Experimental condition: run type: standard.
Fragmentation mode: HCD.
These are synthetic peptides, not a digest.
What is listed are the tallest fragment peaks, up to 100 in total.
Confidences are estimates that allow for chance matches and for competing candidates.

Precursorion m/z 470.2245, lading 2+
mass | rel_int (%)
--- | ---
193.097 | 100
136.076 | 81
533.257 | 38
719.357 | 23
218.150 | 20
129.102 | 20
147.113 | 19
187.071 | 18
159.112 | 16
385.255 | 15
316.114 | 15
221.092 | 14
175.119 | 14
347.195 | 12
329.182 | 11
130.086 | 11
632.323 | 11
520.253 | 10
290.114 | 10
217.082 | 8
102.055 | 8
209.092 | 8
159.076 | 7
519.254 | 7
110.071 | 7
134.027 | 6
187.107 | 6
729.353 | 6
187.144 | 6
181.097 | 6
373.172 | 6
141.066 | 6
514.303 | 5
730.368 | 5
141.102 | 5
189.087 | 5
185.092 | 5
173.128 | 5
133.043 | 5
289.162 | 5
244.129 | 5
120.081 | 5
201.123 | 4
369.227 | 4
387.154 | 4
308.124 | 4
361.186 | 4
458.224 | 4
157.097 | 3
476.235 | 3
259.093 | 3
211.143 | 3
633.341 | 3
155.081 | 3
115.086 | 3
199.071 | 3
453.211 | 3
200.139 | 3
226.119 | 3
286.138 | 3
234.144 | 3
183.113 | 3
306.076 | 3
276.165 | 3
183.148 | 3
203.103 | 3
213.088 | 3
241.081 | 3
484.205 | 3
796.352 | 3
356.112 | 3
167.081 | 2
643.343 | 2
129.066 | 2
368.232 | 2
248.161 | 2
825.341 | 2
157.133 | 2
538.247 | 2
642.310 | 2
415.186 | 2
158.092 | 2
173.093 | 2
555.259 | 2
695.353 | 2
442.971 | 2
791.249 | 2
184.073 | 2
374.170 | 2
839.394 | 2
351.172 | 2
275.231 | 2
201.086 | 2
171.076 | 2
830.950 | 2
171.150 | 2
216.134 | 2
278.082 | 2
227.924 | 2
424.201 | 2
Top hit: GYSVGEEAK (0.99)
Mods: none
Chemical formula: C40H62N10O16
Monoisotopic mass: 938.4345 Da
Precursor mass error: -0.1 ppm
Residues whose order the peaks leave open: G1-Y2
Fragment matches:
193.097: a2
136.076: Imm-Y
533.257: y5
719.357: y7
218.150: y2
129.102: y1-H2O
147.113: y1
187.071: int GE
159.112: int SV-CO
316.114: int GEE
221.092: b2
347.195: y3
329.182: y3-H2O
130.086: y1-NH3
632.323: y6
290.114: b3-H2O
102.055: Imm-E
159.076: int GE-CO
187.107: int SV
373.172: int SVGE
244.129: int SVG
201.123: y2-NH3
387.154: int GEEA
308.124: b3
458.224: y4-H2O
157.097: int VG
476.235: y4
259.093: int EE
200.139: y2-H2O
226.119: int SVG-H2O
286.138: int VGE
241.081: int EE-H2O
415.186: int VGEE
173.093: int EA-CO
201.086: int EA